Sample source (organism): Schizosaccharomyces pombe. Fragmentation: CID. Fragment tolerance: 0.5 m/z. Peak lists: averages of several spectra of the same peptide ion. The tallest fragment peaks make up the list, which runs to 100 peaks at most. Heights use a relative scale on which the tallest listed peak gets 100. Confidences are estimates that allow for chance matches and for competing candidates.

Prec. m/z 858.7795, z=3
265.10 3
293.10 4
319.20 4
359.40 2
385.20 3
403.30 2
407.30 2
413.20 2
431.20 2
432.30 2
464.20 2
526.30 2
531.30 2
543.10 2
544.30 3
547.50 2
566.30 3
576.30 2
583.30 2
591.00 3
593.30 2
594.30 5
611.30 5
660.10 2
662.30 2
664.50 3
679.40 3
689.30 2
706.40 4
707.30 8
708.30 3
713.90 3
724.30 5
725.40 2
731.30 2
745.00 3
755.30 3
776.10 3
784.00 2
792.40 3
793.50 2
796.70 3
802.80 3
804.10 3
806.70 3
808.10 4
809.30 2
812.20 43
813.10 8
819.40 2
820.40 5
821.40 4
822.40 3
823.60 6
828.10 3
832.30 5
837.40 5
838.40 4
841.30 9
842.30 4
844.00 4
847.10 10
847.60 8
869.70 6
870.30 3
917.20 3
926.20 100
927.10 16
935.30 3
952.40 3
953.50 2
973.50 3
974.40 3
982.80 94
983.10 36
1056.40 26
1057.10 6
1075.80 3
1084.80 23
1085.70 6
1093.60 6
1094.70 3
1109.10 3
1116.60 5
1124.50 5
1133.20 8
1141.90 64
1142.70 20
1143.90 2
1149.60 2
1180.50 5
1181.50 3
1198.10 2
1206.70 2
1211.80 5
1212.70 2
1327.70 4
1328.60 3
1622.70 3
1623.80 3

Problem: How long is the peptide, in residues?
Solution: A total of 23 residues.

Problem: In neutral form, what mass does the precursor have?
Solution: Applying (m/z − 1.00728) × 3 yields 2573.317 Da.

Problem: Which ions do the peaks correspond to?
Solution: 926.20 -> y17^2+; 982.80 -> y18^2+; 1141.90 -> y21^2+; 812.20 -> y15^2+; 1056.40 -> y19^2+; 1084.80 -> y20^2+; 707.30 -> b6-NH3; 869.70 -> y16^2+; 1093.60 -> y10; 820.40 -> b7-NH3; 724.30 -> b6; 837.40 -> b7; 611.30 -> b5; 1180.50 -> y11; 1327.70 -> y12; 293.10 -> b2; 821.40 -> b7-NH3 isotope; 838.40 -> b7 isotope; 1181.50 -> y11 isotope; 952.40 -> b8; 591.00 -> y11^2+; 1094.70 -> y10 isotope; 1328.60 -> y12 isotope; 664.50 -> y12^2+; 708.30 -> b6-NH3 isotope; 265.10 -> a2; 713.90 -> y13^2+; 819.40 -> b7-H2O; 725.40 -> b6 isotope; 464.20 -> b4; 359.40 -> y3; 531.30 -> y5; 953.50 -> b8 isotope

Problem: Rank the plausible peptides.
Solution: YENGFILDPVVFSPQHTVGDVLK, 0.99